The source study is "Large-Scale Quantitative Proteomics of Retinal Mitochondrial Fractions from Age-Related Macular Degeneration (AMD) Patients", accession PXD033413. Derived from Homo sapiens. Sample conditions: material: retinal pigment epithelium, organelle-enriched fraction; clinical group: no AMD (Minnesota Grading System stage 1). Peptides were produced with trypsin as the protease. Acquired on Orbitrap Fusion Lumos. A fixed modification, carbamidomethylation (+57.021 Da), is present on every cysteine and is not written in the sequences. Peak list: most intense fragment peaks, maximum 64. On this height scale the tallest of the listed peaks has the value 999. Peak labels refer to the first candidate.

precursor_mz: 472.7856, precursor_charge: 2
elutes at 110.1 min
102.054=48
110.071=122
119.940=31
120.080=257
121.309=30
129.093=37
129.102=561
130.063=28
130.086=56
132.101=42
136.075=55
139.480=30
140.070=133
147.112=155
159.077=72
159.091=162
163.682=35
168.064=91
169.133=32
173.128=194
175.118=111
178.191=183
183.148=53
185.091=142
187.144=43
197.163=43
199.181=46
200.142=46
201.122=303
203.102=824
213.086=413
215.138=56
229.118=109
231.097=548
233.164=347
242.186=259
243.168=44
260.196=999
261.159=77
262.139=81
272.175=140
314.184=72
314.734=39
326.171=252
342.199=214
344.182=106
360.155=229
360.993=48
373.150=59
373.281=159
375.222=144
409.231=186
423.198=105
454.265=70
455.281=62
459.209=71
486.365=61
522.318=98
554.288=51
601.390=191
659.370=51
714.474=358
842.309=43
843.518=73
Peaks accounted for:
- 132.101: y1
- 260.196: y2
- 373.281: y3
- 486.365: y4
- 601.390: y5
- 714.474: y6
- 843.518: y7
- 231.097: b2
- 344.182: b3
- 459.209: b4
- 242.186: y2-H2O
- 243.168: y2-NH3
- 213.086: b2-H2O
- 326.171: b3-H2O
- 203.102: a2
- 201.122: int. LD-CO
- 229.118: int. LD
- 342.199: int. LDI
- 102.054: imm. E
Leading candidate: TELDILKL, 0.99
PTMs: none
Mass error: -2.5 ppm
Share of listed intensity explained: 52%
Bonds covered: 7 of 7
Protein's organism: Homo sapiens
Precursor neutral mass: 943.557 Da
Termini: one end was not made by the enzyme
Order not fixed by the main ion series: none